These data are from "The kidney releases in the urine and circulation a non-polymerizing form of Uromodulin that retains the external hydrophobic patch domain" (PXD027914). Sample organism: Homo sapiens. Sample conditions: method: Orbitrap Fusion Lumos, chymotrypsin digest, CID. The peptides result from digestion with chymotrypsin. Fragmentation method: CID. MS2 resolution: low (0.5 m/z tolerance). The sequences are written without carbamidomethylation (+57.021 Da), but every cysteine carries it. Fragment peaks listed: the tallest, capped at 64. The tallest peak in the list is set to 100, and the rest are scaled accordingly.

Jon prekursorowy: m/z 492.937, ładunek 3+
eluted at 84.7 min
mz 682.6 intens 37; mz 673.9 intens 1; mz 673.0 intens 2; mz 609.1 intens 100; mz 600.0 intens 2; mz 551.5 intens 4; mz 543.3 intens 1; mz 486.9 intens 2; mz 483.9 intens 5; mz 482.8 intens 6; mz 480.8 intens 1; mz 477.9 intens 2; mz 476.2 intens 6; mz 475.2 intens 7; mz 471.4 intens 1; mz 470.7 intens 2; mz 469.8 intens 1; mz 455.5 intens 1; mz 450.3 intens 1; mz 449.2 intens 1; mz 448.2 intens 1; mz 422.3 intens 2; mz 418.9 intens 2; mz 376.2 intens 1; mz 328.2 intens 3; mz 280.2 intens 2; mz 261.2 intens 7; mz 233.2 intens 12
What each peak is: 551.5 (y10++), 609.1 (y11++), 682.6 (y12++), 261.2 (b2), 477.9 (y9-H2O++), 233.2 (a2)
ID: LFDEEGAKIVKDL
Posterior probability: 0.85
Lower-ranked matches: LFDEEGAKIVKDI (0.15)
Formula: C67H109N15O22 | Theoretical neutral mass: 1475.7872 Da | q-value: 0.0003 | Measured neutral mass: 1475.789 Da | Specificity: one end was not made by the enzyme | Order not fixed by the main ion series: E4-L13